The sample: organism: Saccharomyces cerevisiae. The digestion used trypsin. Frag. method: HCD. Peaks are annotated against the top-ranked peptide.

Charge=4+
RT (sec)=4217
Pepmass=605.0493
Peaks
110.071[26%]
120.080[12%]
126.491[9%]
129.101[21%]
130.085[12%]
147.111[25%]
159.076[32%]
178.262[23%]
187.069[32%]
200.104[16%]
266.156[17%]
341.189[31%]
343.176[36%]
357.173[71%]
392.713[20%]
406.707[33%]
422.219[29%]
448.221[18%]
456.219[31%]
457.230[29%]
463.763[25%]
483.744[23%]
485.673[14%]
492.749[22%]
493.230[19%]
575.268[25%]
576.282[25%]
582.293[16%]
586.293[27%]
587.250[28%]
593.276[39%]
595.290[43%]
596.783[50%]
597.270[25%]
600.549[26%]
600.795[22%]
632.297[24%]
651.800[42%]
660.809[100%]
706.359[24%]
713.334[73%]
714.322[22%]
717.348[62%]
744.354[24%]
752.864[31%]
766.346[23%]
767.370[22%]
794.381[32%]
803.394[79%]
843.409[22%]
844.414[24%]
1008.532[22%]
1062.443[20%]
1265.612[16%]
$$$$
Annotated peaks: y1 = 147.11, y3 = 341.19, y4 = 456.22, y5 = 593.28, y6 = 706.36, y7 = 843.41, y7^2 = 422.22, y11^2 = 632.30, y12^2 = 660.81, y13^2 = 717.35, y14^2 = 752.86, y15^2 = 803.39, b2 = 187.07, b5 = 576.28, b6 = 713.33, b6^2 = 357.17, b7^2 = 406.71, b8^2 = 457.23, b9^2 = 492.75, y1-18 = 129.10, y1-17 = 130.09, y5-18 = 575.27, y12-18^2 = 651.80, y14-17^2 = 744.35, y16-17^2 = 844.41, b7-18 = 794.38, b8-18^2 = 448.22, b9-18^2 = 483.74, a2 = 159.08, prec-18^4 = 600.55, prec-17^4 = 600.80, imm. H = 110.07, imm. F = 120.08
Hits:
1. DANKFHVTALGGTFDHIHDGHK: 0.99
Modified residues: none; Monoisotopic mass: 2416.1672 Da; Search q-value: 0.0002; Measured neutral mass: 2416.168 Da; Stretches of unproven order: D1-A2, N3-F5, G12-D15, G20-H21